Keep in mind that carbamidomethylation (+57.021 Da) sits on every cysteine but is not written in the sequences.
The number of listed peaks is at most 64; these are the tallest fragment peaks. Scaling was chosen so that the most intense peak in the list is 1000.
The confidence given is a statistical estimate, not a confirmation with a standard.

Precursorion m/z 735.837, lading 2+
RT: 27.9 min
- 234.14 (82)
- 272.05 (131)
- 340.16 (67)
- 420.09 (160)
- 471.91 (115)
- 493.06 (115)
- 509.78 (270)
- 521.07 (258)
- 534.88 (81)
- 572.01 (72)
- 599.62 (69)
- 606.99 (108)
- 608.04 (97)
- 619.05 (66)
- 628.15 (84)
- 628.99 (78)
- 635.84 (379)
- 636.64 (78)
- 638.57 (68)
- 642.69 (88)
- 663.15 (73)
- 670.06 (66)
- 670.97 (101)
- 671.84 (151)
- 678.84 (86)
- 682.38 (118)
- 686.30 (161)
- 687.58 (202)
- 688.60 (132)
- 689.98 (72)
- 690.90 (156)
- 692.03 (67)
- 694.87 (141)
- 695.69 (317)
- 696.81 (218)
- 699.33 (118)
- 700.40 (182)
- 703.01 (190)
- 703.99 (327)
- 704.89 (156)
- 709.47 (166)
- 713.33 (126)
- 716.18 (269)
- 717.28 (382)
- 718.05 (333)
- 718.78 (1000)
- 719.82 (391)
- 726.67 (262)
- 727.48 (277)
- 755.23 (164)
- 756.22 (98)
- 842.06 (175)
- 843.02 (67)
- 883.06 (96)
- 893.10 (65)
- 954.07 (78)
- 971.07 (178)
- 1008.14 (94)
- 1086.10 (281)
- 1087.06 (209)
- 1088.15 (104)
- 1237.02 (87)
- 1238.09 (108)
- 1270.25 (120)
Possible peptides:
1) SLAIDESSM[Oxidation]TGESK, probability 0.98
PTMs: oxidation on M9 | Elemental formula: C58H99N15O27S | Theoretical neutral mass: 1469.6556 Da | Matched intensity: 27% | Bonds covered: 9 of 13 | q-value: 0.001 | Observed mass: 1469.659 Da | Order not fixed by the main ion series: S1-L2, S8-M9, G11-E12, S13-K14
Ions assigned: [(635.84, "y12++"), (1086.10, "y10"), (716.18, "b7"), (726.67, "p-H2O++"), (521.07, "y5"), (1087.06, "y10 13C"), (971.07, "y9"), (842.06, "y8"), (755.23, "y7"), (420.09, "y4"), (272.05, "b3"), (1270.25, "y12"), (756.22, "y7 13C"), (234.14, "y2"), (954.07, "y9-NH3"), (843.02, "y8 13C")]

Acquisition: Digestion enzyme: trypsin. The fragmentation method was CID. The fragment scans are low resolution (about ±0.5 m/z).